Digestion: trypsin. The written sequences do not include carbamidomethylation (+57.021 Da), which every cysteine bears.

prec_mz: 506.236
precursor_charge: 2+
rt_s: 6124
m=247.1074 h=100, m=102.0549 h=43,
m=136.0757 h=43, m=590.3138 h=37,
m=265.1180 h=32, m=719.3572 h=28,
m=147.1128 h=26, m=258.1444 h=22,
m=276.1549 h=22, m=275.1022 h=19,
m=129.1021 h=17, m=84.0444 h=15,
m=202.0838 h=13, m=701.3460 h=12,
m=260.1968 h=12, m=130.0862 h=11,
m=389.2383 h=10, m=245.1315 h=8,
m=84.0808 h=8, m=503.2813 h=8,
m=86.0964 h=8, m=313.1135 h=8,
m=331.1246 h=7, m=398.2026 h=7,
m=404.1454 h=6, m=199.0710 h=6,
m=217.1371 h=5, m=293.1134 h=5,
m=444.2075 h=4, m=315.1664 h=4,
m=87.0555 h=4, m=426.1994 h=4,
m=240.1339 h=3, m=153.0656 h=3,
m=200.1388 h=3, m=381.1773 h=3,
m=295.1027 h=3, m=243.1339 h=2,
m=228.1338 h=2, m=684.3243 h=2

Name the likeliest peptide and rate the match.
1. EYESNIEK [0.99]

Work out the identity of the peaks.
Imm-E-H2O 84.0444; Imm-K-NH3 84.0808; Imm-L/I 86.0964; Imm-N 87.0555; a1 102.0549; y1-H2O 129.1021; y1-NH3 130.0862; Imm-Y 136.0757; y1 147.1128; internal-NI-CO 200.1388; internal-SN 202.0838; internal-NI 228.1338; internal-IE 243.1339; y2-H2O 258.1444; a2 265.1180; b2-H2O 275.1022; y2 276.1549; b2 293.1134; internal-ESN-H2O 313.1135; internal-SNI 315.1664; internal-ESN 331.1246; y3 389.2383; b3-H2O 404.1454; internal-ESNI 444.2075; y4 503.2813; y5 590.3138; y6-H2O 701.3460; y6 719.3572

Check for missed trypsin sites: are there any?
None.

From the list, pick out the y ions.
y1, y2, y3, y4, y5 and y6.

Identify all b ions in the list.
b2.

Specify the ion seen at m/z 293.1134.
The m/z 293.1134 peak is b2, meaning the first 2 residues (EY), charge 1+.